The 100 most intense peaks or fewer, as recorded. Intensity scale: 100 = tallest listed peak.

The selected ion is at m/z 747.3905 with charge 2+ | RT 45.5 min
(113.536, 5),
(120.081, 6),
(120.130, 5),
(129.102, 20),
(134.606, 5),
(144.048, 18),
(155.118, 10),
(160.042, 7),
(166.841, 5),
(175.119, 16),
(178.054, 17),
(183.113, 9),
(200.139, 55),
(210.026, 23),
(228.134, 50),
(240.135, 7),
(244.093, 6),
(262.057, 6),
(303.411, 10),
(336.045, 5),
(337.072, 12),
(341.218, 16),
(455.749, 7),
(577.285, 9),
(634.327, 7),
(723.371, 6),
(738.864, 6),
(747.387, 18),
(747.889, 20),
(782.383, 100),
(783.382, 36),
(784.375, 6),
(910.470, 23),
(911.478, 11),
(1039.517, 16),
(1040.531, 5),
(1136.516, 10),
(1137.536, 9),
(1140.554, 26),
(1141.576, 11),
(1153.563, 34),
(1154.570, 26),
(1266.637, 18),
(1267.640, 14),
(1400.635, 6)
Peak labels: y1 +R at 175.119, y6 at 782.383, y7 +K at 910.470, y8 +E at 1039.517, y9 +N at 1153.563, y9++ at 577.285, y10 +L at 1266.637, b2 +NL at 228.134, b3 +L at 341.218, a2 at 200.139, precursor++ at 747.387, int. NE at 244.093, F immonium at 120.081, precursor++ isotope at 747.889, y6 isotope at 783.382, y7 isotope at 911.478, y9 isotope at 1154.570, y10 isotope at 1267.640
Putative IDs: {"NLLNEKPFSFER": "99%"}
Chemical formula: C68H104N18O20
Calculated monoisotopic mass: 1492.7674 Da
Error: -0.7 ppm
Intensity explained: 64%
Bond coverage: 6 of 11
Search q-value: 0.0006
Order not shown by the fragments: N1-L2, P7-E11

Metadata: Protease used: trypsin. MS/MS on Q Exactive, fragmentation by HCD.